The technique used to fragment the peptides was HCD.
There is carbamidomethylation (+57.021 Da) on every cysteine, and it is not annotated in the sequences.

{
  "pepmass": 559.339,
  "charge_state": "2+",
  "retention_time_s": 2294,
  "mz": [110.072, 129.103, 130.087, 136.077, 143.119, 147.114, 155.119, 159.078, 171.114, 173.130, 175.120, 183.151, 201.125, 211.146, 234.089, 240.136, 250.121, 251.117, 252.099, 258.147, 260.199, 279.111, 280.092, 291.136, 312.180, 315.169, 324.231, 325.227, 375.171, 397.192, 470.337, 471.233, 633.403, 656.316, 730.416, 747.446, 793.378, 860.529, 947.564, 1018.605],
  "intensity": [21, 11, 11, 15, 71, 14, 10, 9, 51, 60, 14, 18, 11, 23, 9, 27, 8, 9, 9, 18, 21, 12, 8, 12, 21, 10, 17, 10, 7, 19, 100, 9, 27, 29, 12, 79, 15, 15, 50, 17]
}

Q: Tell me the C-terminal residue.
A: It is lysine (K).

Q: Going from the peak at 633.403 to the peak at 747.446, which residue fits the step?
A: Observed difference: 114.043. Matching residue: asparagine (N). Residue mass: 114.043.

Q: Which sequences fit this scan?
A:
#1 VASINYPLLK	very strong

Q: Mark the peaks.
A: 147.114 = y1, 260.199 = y2, 470.337 = y4, 633.403 = y5, 747.446 = y6, 860.529 = y7, 947.564 = y8, 1018.605 = y9, 171.114 = b2, 258.147 = b3, 129.103 = y1-H2O, 130.087 = y1-NH3, 730.416 = y6-NH3, 240.136 = b3-H2O, 143.119 = a2, 159.078 = internal AS, 173.130 = internal SI-CO, 183.151 = internal PL-CO, 201.125 = internal SI, 211.146 = internal PL, 315.169 = internal SIN, 324.231 = internal PLL, 375.171 = internal NYP, 136.077 = Y immonium